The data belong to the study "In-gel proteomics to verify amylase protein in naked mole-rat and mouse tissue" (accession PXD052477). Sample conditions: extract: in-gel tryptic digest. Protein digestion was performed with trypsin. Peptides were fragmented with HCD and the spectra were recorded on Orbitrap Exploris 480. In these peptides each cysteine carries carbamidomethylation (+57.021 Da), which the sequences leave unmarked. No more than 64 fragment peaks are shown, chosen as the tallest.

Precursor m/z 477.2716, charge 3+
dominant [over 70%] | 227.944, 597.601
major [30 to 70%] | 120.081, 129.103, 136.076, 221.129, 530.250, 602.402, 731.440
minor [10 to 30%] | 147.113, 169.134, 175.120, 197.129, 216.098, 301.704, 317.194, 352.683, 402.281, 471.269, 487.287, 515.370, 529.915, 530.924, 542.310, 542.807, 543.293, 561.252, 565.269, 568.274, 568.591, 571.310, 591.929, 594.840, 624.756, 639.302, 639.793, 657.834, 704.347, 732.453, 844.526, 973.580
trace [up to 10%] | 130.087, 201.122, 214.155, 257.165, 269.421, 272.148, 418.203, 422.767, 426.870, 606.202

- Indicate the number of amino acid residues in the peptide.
  Peptide length = 12 residues.

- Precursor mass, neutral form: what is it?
  Using (m/z − 1.00728) × 3, the mass is 1428.793 Da.

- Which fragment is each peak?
  175.120: y1, 214.155: a2, 257.165: y2-NH3, 301.704: y5²⁺, 402.281: y3, 422.767: y7²⁺, 471.269: precursor-H2O³⁺, 487.287: y8²⁺, 515.370: y4, 542.310: y9-H2O²⁺, 542.807: y9-NH3²⁺, 568.274: b5-H2O, 594.840: y10²⁺, 602.402: y5, 731.440: y6, 844.526: y7, 973.580: y8

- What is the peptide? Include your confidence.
    QLSQELESLKVR	99%

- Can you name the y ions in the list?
  y1, y3, y4, y5, y6, y7, y8 and y10.